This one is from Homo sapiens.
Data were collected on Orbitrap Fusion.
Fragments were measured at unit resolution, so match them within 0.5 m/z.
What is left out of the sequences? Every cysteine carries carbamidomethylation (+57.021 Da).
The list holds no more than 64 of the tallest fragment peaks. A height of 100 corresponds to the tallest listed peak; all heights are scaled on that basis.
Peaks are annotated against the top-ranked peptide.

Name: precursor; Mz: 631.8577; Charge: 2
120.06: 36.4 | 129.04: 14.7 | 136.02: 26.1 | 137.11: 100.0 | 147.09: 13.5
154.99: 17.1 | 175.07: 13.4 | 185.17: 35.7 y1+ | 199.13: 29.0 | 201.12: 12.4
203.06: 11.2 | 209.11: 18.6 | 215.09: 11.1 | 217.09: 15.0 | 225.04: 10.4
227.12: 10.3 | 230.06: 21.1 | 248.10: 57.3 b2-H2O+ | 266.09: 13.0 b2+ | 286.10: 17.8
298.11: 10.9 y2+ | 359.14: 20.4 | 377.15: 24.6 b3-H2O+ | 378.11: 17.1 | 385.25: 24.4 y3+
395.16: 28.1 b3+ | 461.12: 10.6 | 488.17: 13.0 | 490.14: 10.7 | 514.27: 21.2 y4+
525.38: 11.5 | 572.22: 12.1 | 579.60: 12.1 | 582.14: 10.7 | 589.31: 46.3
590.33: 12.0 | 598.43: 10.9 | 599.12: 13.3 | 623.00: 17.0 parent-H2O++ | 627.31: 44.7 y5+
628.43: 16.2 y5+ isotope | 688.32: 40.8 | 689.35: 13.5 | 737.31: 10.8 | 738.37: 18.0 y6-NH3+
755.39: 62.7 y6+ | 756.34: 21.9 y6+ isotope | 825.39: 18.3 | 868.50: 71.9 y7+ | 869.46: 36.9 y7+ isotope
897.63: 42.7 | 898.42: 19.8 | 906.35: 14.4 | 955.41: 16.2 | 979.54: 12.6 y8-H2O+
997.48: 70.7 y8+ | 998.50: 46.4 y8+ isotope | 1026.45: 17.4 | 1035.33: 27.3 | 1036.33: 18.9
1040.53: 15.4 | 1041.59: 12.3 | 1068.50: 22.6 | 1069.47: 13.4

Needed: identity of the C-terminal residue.
R = arginine.

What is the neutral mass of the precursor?
Evaluating 2 × (m/z − 1.00728) gives 1261.701 Da.

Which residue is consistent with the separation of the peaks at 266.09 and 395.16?
The interval measures 129.07 and matches glutamate (E), residue mass 129.04.

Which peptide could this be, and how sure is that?
EK[+8.0142]EIQLESLR[+10.0083]
Match probability: 99%